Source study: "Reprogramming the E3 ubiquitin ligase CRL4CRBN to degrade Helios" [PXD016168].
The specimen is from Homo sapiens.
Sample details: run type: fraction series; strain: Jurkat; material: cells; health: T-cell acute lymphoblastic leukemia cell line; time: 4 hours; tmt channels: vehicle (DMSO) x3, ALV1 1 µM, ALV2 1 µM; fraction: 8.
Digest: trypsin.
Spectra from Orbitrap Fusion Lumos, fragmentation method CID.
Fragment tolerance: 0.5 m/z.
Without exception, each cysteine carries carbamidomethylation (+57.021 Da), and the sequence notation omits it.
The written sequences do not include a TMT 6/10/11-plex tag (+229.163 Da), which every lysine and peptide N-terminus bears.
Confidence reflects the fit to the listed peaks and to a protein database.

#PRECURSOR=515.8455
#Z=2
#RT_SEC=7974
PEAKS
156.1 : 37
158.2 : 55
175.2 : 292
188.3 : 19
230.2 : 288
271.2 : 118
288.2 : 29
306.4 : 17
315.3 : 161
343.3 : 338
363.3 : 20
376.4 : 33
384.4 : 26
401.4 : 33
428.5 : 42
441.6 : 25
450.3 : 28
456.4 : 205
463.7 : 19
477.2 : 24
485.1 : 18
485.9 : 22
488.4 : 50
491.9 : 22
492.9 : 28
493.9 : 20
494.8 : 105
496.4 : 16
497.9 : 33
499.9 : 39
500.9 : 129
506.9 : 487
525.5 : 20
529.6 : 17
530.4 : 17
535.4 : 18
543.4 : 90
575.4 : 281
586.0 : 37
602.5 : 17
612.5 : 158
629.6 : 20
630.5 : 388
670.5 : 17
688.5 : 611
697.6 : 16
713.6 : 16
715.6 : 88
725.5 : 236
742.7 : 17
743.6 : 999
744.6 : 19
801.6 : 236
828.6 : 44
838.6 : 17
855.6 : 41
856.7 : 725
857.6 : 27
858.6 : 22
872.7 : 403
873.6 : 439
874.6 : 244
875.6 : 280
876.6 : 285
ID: LLSSLLR
Estimated confidence: 0.55
Other possibilities: LISSLLR (0.35)
Precursor neutral mass: 1029.676 Da
Assigned peaks under the best match:
| m/z | ion |
|---|---|
| 158.2 | y1-NH3 |
| 175.2 | y1 |
| 271.2 | y2-NH3 |
| 288.2 | y2 |
| 315.3 | a1 |
| 343.3 | b1 |
| 384.4 | y3-NH3 |
| 401.4 | y3 |
| 428.5 | a2 |
| 456.4 | b2 |
| 488.4 | y4 |
| 506.9 | precursor-H2O^2 |
| 543.4 | b3 |
| 575.4 | y5 |
| 612.5 | b4-H2O |
| 630.5 | b4 |
| 688.5 | y6 |
| 715.6 | a5 |
| 725.5 | b5-H2O |
| 743.6 | b5 |
| 744.6 | b5 13C |
| 828.6 | a6 |
| 856.7 | b6 |
| 857.6 | b6 13C |